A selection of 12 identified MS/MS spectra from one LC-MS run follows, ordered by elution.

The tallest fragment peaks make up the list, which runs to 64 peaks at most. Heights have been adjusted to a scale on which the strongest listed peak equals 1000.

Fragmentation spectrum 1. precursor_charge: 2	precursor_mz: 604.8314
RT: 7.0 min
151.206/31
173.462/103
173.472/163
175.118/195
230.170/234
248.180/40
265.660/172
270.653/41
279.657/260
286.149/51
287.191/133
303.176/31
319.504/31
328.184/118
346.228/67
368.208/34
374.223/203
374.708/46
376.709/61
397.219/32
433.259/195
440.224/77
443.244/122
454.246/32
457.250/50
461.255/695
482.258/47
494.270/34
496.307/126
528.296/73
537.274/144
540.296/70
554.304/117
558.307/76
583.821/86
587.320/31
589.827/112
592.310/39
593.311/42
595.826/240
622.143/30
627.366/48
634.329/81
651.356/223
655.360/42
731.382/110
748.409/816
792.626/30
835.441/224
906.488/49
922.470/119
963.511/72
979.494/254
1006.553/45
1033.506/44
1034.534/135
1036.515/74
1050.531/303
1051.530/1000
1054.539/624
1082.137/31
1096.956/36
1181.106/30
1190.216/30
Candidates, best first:
1. [TMT6plex]-GSSPPPPGGAR (secure)
Calculated mass: 1207.6512 Da
Precursor error: -2.5 ppm
Bonds covered: 9 of 10
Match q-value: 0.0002
Organism: Chaetomium thermophilum
Order not shown by the fragments: P7-G8
Marked peaks: {"y8": 748.41, "b3": 461.26, "precursor-H2O++": 595.83, "whole tag": 230.17, "y9": 835.44, "y7": 651.36, "b2": 374.22, "y1": 175.12, "a3": 433.26, "y6-NH3": 537.27, "b1": 287.19, "b3-H2O": 443.24, "y10": 922.47, "y6": 554.30, "y8-NH3": 731.38, "y7-NH3": 634.33, "y5-NH3": 440.22, "b4": 558.31, "b9": 963.51, "b4-H2O": 540.30, "a2": 346.23, "y3-NH3": 286.15, "y5": 457.25, "b8": 906.49, "a5": 627.37, "y8++": 374.71, "b5": 655.36, "y3": 303.18}

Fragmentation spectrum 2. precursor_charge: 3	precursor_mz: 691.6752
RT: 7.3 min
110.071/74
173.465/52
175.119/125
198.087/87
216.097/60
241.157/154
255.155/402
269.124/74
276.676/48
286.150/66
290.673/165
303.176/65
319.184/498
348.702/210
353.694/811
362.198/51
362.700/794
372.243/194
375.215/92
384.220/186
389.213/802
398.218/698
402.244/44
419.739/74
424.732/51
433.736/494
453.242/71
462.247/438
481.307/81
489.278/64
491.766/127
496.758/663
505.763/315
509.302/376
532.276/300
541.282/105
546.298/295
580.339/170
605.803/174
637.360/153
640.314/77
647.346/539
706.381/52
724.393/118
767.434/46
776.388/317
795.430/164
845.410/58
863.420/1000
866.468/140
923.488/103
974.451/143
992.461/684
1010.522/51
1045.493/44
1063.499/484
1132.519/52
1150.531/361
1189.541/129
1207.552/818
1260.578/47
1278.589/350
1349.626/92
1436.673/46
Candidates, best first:
1. [TMT6plex]-AAHAGSAAGSAESETGSVQR (secure)
Calculated mass: 2072.0086 Da
Precursor error: -2.3 ppm
Bonds covered: 18 of 19
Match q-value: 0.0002
Organism: Chaetomium thermophilum
Order not shown by the fragments: A1-A2
Marked peaks: {"y8": 863.42, "y12": 1207.55, "b6-H2O++": 353.69, "b7-H2O++": 389.21, "b6++": 362.70, "b7++": 398.22, "y9": 992.46, "b10-H2O++": 496.76, "y6": 647.35, "b5++": 319.18, "b8++": 433.74, "y10": 1063.50, "b9++": 462.25, "b3++": 255.16, "b3": 509.30, "y11": 1150.53, "y13": 1278.59, "y7": 776.39, "b10++": 505.76, "b11-H2O++": 532.28, "y5": 546.30, "b2": 372.24, "b12++": 605.80, "b4": 580.34, "b4++": 290.67, "b7": 795.43, "b5": 637.36, "y9-H2O": 974.45, "b8": 866.47, "y12-H2O": 1189.54, "y1": 175.12, "b6": 724.39, "b11++": 541.28, "b9": 923.49, "y14": 1349.63, "int AGS-H2O": 198.09, "a3": 481.31, "b13-H2O++": 640.31, "Imm-H": 110.07, "b9-H2O++": 453.24, "y2-NH3": 286.15, "y2": 303.18, "y4": 489.28, "int AGS": 216.10, "y8-H2O": 845.41, "b6-H2O": 706.38, "y11-H2O": 1132.52, "b8-H2O++": 424.73, "b10": 1010.52, "y13-H2O": 1260.58, "a7": 767.43, "y3": 402.24, "y10-H2O": 1045.49}

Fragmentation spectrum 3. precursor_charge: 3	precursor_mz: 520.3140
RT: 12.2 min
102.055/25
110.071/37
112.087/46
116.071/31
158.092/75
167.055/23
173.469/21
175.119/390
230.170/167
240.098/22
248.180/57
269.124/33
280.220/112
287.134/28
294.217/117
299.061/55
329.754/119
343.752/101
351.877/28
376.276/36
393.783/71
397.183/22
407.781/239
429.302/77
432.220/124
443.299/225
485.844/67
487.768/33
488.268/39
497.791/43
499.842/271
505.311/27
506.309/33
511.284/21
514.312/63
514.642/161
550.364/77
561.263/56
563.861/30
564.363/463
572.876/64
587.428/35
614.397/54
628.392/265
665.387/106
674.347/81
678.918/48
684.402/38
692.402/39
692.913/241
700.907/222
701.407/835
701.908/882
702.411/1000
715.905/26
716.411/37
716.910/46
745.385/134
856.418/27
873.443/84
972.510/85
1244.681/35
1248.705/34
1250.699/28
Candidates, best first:
1. [TMT6plex]-K[TMT6plex]VQALEQER (secure)
Calculated mass: 1557.9244 Da
Precursor error: -2.7 ppm
Bonds covered: 8 of 8
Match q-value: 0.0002
Organism: Chaetomium thermophilum
Order not shown by the fragments: none
Marked peaks: {"b6++": 564.36, "y1": 175.12, "b5++": 499.84, "b7++": 628.39, "b8++": 692.91, "b3++": 407.78, "b4++": 443.30, "whole tag": 230.17, "precursor-NH3+++": 514.64, "y6": 745.39, "y3": 432.22, "b1++": 294.22, "b2++": 343.75, "y8": 972.51, "y7": 873.44, "y5": 674.35, "y1-NH3": 158.09, "precursor-H2O+++": 514.31, "y4": 561.26, "Imm-R-NH3": 112.09, "b8-NH3++": 684.40, "b1": 587.43, "y2-NH3": 287.13, "y7-NH3": 856.42, "Imm-E": 102.06}

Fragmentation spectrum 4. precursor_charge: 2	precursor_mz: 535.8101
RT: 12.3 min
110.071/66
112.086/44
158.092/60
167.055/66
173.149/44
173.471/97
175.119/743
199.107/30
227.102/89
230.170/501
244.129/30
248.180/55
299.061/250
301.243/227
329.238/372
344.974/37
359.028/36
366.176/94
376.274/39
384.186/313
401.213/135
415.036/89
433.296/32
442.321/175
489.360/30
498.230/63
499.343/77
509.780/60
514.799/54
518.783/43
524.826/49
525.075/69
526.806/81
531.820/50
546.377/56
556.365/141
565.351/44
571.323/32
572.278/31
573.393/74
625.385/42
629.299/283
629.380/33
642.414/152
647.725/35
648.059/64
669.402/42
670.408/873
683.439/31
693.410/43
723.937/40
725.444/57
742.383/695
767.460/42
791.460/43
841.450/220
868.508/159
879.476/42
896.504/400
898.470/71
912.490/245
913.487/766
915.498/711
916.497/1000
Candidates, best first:
1. [TMT6plex]-VLGGNPER (secure)
Calculated mass: 1069.6083 Da
Precursor error: -2.5 ppm
Bonds covered: 7 of 7
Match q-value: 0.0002
Organism: Chaetomium thermophilum
Order not shown by the fragments: none
Marked peaks: {"b5": 670.41, "y1": 175.12, "y7": 742.38, "whole tag": 230.17, "b7": 896.50, "b1": 329.24, "y3-NH3": 384.19, "y6": 629.30, "a1": 301.24, "b2": 442.32, "a7": 868.51, "a5": 642.41, "b4": 556.37, "y3": 401.21, "int PE": 227.10, "precursor-H2O++": 526.81, "b3": 499.34, "y4-NH3": 498.23, "y1-NH3": 158.09, "Imm-R-NH3": 112.09, "b7-NH3": 879.48, "b6": 767.46, "y5": 572.28, "int PE-CO": 199.11}

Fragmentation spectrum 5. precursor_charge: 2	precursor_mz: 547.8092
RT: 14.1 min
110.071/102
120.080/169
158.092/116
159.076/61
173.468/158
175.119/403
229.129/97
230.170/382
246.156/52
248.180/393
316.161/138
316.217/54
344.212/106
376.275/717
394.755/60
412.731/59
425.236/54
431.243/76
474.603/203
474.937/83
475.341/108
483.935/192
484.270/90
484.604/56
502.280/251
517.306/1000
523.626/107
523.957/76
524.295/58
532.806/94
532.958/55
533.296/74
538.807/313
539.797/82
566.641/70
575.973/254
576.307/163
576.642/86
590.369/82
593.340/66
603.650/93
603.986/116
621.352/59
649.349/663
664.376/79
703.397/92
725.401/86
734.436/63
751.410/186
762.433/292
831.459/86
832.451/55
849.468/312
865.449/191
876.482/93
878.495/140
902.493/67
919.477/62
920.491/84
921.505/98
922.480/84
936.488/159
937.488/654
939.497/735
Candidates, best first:
1. [TMT6plex]-NSAFISAR (secure)
Calculated mass: 1093.6083 Da
Precursor error: -4.1 ppm
Bonds covered: 7 of 7
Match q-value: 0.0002
Organism: Chaetomium thermophilum
Order not shown by the fragments: none
Marked peaks: {"b4": 649.35, "y1": 175.12, "whole tag": 230.17, "precursor-H2O++": 538.81, "b6": 849.47, "b5": 762.43, "b3": 502.28, "y7": 751.41, "Imm-F": 120.08, "y5-NH3": 576.31, "y3-NH3": 316.16, "y1-NH3": 158.09, "b1": 344.21, "y2-NH3": 229.13, "b3-H2O": 484.27, "b6-H2O": 831.46, "y6": 664.38, "b2": 431.24, "b7-H2O": 902.49, "y5": 593.34, "a5": 734.44, "a4": 621.35, "a1": 316.22, "y2": 246.16}

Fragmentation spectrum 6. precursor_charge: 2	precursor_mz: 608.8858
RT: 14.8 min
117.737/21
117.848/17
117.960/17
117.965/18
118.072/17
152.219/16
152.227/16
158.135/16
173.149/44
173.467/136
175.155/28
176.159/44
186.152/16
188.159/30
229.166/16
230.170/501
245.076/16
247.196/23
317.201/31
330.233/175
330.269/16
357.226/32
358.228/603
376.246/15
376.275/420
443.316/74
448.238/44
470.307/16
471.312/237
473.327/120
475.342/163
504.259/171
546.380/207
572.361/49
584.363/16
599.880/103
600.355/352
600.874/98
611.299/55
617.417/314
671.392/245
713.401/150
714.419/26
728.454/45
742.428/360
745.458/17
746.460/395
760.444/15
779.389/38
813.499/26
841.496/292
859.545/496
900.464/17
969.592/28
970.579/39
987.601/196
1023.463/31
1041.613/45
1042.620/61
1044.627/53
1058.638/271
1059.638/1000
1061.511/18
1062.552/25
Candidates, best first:
1. [TMT6plex]-QIEAAVK[TMT6plex] (secure)
Calculated mass: 1215.7593 Da
Precursor error: -1.8 ppm
Bonds covered: 6 of 6
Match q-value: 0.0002
Organism: Chaetomium thermophilum
Order not shown by the fragments: none
Marked peaks: {"b1": 358.23, "whole tag": 230.17, "y6": 859.55, "y1": 376.28, "y5": 746.46, "b5": 742.43, "b3": 600.36, "y4": 617.42, "b6": 841.50, "b4": 671.39, "b2": 471.31, "y3": 546.38, "a1": 330.23, "y2": 475.34, "precursor-H2O++": 599.88, "a2": 443.32, "a3": 572.36, "y5-H2O": 728.45, "a6": 813.50}

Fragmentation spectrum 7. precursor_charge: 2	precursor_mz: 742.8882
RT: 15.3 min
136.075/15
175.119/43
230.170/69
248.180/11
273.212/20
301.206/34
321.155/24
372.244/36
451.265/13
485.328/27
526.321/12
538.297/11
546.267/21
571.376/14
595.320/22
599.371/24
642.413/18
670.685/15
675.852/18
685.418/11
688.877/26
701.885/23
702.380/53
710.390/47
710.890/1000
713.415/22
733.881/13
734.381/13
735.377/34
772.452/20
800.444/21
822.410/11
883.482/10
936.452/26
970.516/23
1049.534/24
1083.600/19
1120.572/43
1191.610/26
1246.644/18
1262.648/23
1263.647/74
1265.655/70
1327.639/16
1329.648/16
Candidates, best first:
1. [TMT6plex]-AALNNSM[Oxidation]SLYR (probable)
Calculated mass: 1483.7656 Da
Precursor error: -2.5 ppm
Bonds covered: 9 of 10
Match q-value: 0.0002
Organism: Chaetomium thermophilum
Order not shown by the fragments: L9-Y10
Marked peaks: {"precursor-CH4SO++": 710.89, "whole tag": 230.17, "y1": 175.12, "y10-CH4SO": 1120.57, "b2": 372.24, "b1": 301.21, "b3": 485.33, "y8-CH4SO": 936.45, "b4": 599.37, "y9-CH4SO": 1049.53, "y2-NH3": 321.16, "b8-CH4SO": 970.52, "b5": 713.42, "b6": 800.44, "a6": 772.45, "a1": 273.21, "b9-CH4SO": 1083.60, "Imm-Y": 136.08, "a4": 571.38, "precursor-NH3++": 734.38, "precursor-H2O++": 733.88, "y3": 451.27, "a5": 685.42, "y7-CH4SO": 822.41, "y4": 538.30, "b7-CH4SO": 883.48}

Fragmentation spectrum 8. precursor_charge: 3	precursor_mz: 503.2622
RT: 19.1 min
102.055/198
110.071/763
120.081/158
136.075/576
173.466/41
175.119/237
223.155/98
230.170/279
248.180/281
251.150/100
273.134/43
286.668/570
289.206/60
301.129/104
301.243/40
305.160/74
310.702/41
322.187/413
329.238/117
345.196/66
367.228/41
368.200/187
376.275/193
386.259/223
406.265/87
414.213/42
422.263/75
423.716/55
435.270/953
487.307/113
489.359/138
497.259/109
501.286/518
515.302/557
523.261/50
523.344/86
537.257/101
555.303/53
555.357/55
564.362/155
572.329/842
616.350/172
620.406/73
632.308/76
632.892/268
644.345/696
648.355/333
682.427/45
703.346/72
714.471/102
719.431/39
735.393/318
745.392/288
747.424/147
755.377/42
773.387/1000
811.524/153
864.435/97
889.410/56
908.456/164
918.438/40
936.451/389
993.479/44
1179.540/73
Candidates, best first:
1. [TMT6plex]-VGEEEYHIFR (secure)
Calculated mass: 1506.7670 Da
Precursor error: -1.5 ppm
Bonds covered: 9 of 9
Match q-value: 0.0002
Organism: Chaetomium thermophilum
Order not shown by the fragments: none
Marked peaks: {"b5": 773.39, "y3": 435.27, "y4": 572.33, "Imm-H": 110.07, "b4": 644.35, "Imm-Y": 136.08, "y4++": 286.67, "b3": 515.30, "y2": 322.19, "b6": 936.45, "y5": 735.39, "a5": 745.39, "whole tag": 230.17, "y1": 175.12, "b2": 386.26, "Imm-E": 102.06, "y5++": 368.20, "a4": 616.35, "a6": 908.46, "Imm-F": 120.08, "b1": 329.24, "a3": 487.31, "precursor-H2O+++": 497.26, "int YH": 301.13, "b7++": 537.26, "int HI": 251.15, "int HI-CO": 223.16, "y6": 864.44, "y2-NH3": 305.16, "y9": 1179.54, "y6-H2O++": 423.72, "y4-NH3": 555.30, "y7": 993.48, "int YH-CO": 273.13, "b5-H2O": 755.38, "int YHI": 414.21, "b6-H2O": 918.44, "a1": 301.24}

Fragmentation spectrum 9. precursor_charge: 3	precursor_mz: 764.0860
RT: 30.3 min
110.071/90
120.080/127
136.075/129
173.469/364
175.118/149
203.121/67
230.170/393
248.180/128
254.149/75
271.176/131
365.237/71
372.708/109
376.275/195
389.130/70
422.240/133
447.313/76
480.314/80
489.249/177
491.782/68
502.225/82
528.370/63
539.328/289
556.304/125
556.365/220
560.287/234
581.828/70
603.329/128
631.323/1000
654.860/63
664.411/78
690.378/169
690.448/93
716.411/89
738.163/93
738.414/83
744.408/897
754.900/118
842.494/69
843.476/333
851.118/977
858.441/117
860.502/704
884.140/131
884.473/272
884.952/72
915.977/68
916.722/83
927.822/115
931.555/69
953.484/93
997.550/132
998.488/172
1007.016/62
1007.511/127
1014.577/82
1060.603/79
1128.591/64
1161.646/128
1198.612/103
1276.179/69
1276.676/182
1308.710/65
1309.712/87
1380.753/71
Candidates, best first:
1. [TMT6plex]-HLPIYEELLNNYDAK[TMT6plex] (probable)
Calculated mass: 2289.2411 Da
Precursor error: -2.1 ppm
Bonds covered: 7 of 14
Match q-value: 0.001
Organism: Chaetomium thermophilum
Order not shown by the fragments: H1-L2, P3-I4, Y5-E6, N10-D13
Marked peaks: {"whole tag": 230.17, "y1": 376.28, "Imm-Y": 136.08, "y8-H2O": 1161.65, "b7++": 556.30, "y6": 953.48, "b4": 690.45, "Imm-H": 110.07, "y9 iso1": 1309.71, "b2": 480.31, "y2": 447.31, "y8-NH3++": 581.83, "b6++": 491.78, "y9": 1308.71, "y9++": 654.86}

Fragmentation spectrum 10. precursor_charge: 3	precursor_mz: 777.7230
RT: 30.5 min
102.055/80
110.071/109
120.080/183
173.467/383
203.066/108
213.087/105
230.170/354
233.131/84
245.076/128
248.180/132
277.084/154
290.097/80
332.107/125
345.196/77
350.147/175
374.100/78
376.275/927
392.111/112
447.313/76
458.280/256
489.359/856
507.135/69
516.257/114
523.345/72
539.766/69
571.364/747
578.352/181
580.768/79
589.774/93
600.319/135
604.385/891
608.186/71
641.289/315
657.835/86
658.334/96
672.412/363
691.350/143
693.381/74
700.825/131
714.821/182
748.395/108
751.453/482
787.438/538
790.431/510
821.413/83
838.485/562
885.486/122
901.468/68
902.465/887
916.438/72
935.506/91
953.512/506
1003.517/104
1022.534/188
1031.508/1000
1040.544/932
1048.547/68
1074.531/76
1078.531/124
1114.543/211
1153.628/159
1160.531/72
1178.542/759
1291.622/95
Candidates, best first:
1. [TMT6plex]-DIITDDEM[Oxidation]ISDSFDLK[TMT6plex] (secure)
Calculated mass: 2330.1605 Da
Precursor error: -5.7 ppm
Bonds covered: 15 of 15
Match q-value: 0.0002
Organism: Chaetomium thermophilum
Order not shown by the fragments: none
Marked peaks: {"b7": 1031.51, "y7": 1040.54, "y1": 376.28, "y3": 604.39, "b6": 902.47, "y2": 489.36, "b8": 1178.54, "b3": 571.36, "y5": 838.49, "b5": 787.44, "y6": 953.51, "y4": 751.45, "b4": 672.41, "whole tag": 230.17, "b2": 458.28, "b8-CH4SO": 1114.54, "y7-H2O": 1022.53, "Imm-F": 120.08, "y8": 1153.63, "int EM[Oxidation]": 277.08, "int DE": 245.08, "int TDD": 332.11, "int DEM[Oxidation]": 392.11, "int SD": 203.07, "a7": 1003.52, "b9": 1291.62, "y6-H2O": 935.51, "Imm-E": 102.06, "int SDS": 290.10, "int DEM[Oxidation]-H2O": 374.10, "b1": 345.20, "b8-H2O": 1160.53, "int DDEM[Oxidation]": 507.14}

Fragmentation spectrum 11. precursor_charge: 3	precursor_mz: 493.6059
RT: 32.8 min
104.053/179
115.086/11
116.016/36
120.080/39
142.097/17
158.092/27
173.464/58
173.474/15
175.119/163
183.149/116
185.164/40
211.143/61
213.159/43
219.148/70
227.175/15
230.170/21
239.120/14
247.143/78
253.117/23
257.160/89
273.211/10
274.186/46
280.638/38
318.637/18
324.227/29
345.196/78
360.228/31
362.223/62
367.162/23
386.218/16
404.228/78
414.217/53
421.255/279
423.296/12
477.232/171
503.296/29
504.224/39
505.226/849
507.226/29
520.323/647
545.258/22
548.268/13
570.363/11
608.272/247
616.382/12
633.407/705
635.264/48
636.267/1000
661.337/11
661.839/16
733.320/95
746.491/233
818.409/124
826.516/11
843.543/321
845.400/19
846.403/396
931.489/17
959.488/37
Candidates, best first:
1. [TMT6plex]-DC[Carbamidomethyl]MPLIVFVR (secure)
Calculated mass: 1477.7988 Da
Precursor error: -2.0 ppm
Bonds covered: 9 of 9
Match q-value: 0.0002
Organism: Chaetomium thermophilum
Order not shown by the fragments: none
Marked peaks: {"b3": 636.27, "b2": 505.23, "y5": 633.41, "y4": 520.32, "b5": 846.40, "y7": 843.54, "y3": 421.26, "a3": 608.27, "y6": 746.49, "Imm-M": 104.05, "a2": 477.23, "y1": 175.12, "a5": 818.41, "int PL-CO": 183.15, "b4": 733.32, "y2-NH3": 257.16, "y3-NH3": 404.23, "b1": 345.20, "int VF": 247.14, "int VF-CO": 219.15, "int PL": 211.14, "y2": 274.19, "int IV": 213.16, "int IV-CO": 185.16, "Imm-F": 120.08, "b6": 959.49, "int IVF": 360.23, "int PLI": 324.23, "y4-NH3": 503.30, "y1-NH3": 158.09, "whole tag": 230.17, "a6": 931.49, "int LI": 227.18, "y5-NH3": 616.38, "int PLIV": 423.30, "y7-NH3": 826.52, "int PLIVF": 570.36}

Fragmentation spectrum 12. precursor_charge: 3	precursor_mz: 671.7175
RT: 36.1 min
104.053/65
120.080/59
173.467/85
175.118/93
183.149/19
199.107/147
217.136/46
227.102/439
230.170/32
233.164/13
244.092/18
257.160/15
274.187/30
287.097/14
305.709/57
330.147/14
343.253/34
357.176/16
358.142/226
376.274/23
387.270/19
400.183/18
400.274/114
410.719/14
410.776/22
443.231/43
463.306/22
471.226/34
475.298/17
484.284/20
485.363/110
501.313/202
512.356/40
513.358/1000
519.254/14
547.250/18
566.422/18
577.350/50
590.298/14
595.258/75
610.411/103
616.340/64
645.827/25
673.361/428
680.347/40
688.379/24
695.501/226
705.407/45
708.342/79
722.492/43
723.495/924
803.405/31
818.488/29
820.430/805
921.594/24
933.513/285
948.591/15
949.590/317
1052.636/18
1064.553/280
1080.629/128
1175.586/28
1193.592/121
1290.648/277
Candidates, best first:
1. [TMT6plex]-LGIPIPEMIFGDNLVR (secure)
Calculated mass: 2012.1332 Da
Precursor error: -1.2 ppm
Bonds covered: 15 of 15
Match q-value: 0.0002
Organism: Chaetomium thermophilum
Order not shown by the fragments: none
Marked peaks: {"b3": 513.36, "b5": 723.50, "y7": 820.43, "int PE": 227.10, "y6": 673.36, "b7": 949.59, "y8": 933.51, "y9": 1064.55, "y11": 1290.65, "int PEM": 358.14, "a5": 695.50, "y4": 501.31, "int PE-CO": 199.11, "b8": 1080.63, "y10": 1193.59, "b2": 400.27, "a3": 485.36, "b4": 610.41, "y1": 175.12, "Imm-M": 104.05, "y5": 616.34, "Imm-F": 120.08, "b1": 343.25, "int IPEM": 471.23, "whole tag": 230.17, "y7-NH3": 803.41, "y2": 274.19, "y10-H2O": 1175.59, "y11++": 645.83, "a7": 921.59, "y4-NH3": 484.28, "y3": 387.27, "a8": 1052.64, "int GDNL": 400.18, "y2-NH3": 257.16, "int GDN": 287.10, "y7++": 410.72}

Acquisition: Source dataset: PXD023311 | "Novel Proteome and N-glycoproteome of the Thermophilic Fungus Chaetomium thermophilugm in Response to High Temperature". The material is from Thermochaetoides thermophila. Recorded for this sample: strain: CGMCC 3.17990; material: mycelium; medium: CCM medium; time: 3 days growth; temperature: 30, 50 and 55 °C mixed in one TMT set; fraction: 3. For digestion, trypsin was used. Tandem mass spectra were obtained on Q Exactive Plus by means of HCD fragmentation.